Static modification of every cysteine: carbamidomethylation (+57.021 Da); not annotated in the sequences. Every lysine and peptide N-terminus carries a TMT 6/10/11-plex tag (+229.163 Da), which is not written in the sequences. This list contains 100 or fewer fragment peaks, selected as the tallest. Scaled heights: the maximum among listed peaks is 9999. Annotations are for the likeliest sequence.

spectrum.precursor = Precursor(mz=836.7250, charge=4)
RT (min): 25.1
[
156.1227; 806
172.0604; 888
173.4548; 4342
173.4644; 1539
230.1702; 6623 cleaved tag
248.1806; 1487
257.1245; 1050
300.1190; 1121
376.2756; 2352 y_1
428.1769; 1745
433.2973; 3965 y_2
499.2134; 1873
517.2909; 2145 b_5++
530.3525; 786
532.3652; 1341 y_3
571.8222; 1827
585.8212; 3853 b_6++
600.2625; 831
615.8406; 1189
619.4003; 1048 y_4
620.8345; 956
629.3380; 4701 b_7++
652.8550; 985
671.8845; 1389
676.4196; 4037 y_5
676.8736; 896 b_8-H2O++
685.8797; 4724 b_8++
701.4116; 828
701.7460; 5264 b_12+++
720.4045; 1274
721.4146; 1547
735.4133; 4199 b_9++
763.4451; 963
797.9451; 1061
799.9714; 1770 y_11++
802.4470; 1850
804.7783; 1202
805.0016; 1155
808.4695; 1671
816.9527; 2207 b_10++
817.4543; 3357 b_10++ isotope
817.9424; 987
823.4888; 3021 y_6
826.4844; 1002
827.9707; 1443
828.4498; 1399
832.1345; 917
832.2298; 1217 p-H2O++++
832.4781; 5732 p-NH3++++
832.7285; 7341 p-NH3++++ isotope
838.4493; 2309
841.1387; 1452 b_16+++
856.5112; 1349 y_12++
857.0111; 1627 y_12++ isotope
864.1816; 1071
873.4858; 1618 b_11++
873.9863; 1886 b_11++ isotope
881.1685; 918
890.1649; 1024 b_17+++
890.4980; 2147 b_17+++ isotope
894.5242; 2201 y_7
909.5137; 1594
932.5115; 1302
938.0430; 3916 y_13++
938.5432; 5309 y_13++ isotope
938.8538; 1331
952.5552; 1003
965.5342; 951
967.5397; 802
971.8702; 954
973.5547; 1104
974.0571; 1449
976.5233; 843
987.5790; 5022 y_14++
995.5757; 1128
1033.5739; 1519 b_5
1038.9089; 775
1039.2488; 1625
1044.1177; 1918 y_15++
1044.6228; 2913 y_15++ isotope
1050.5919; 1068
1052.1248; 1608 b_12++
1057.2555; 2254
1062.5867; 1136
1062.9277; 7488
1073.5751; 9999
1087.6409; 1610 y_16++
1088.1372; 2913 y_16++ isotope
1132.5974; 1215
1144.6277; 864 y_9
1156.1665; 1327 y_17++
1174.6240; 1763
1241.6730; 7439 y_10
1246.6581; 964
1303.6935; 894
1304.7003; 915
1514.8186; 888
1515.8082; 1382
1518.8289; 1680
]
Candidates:
#1 MEKGEHSIVYLKPSYAFGSVGK (99%)
Modifications: only the fixed ones; Precursor error: -3.4 ppm; Cleavages seen: 16 of 21; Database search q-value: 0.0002; Source protein: Peptidyl-prolyl cis-trans isomerase FKBP4 (FKBP4, Q02790); Protein positions: 211-232; Protein's organism: Homo sapiens

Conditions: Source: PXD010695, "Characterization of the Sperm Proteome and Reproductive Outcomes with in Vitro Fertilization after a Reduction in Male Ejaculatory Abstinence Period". The sample was sourced from Homo sapiens. Sample conditions: material: sperm from semen; clinical group: normal. Proteins were subjected to digestion with trypsin. The fragmentation method was HCD, and the measurements were made on Orbitrap Fusion.